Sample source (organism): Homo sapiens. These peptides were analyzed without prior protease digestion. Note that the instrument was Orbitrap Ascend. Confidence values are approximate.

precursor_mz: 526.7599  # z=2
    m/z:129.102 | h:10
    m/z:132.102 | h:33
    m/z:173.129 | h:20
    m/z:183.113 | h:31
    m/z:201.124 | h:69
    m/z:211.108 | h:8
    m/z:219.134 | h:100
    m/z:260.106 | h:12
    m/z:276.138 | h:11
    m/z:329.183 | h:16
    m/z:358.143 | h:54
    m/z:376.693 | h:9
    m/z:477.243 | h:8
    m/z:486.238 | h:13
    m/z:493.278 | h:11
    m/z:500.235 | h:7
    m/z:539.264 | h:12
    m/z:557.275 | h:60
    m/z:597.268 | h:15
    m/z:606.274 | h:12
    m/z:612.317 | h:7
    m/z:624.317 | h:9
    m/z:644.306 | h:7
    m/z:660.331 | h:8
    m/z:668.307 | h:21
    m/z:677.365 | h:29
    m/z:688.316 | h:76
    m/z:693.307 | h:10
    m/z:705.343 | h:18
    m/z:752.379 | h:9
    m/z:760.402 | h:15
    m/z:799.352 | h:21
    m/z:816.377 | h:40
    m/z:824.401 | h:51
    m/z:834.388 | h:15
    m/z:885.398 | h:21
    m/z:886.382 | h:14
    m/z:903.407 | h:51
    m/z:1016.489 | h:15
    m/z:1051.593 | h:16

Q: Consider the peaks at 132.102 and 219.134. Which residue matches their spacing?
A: A residue mass of 87.032, that of serine (S), matches the observed gap of 87.032.

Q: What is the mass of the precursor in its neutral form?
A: The neutral mass is 1051.505 Da, from (m/z − 1.00728) × 2.

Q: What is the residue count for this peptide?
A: Number of residues: 9.

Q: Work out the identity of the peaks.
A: 132.102 (y1), 201.124 (a2), 211.108 (b2-H2O), 219.134 (y2), 260.106 (int. MQ), 276.138 (int. M[+15.9949]K), 329.183 (y3-H2O), 358.143 (b3-H2O), 486.238 (b4-H2O), 557.275 (b5-H2O), 677.365 (y6), 688.316 (b6-H2O), 760.402 (y7-CH4SO), 816.377 (b7-H2O), 824.401 (y7), 834.388 (b7), 903.407 (b8-H2O)

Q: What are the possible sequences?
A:
1. EVM[+15.9949]KAMQSL [99%]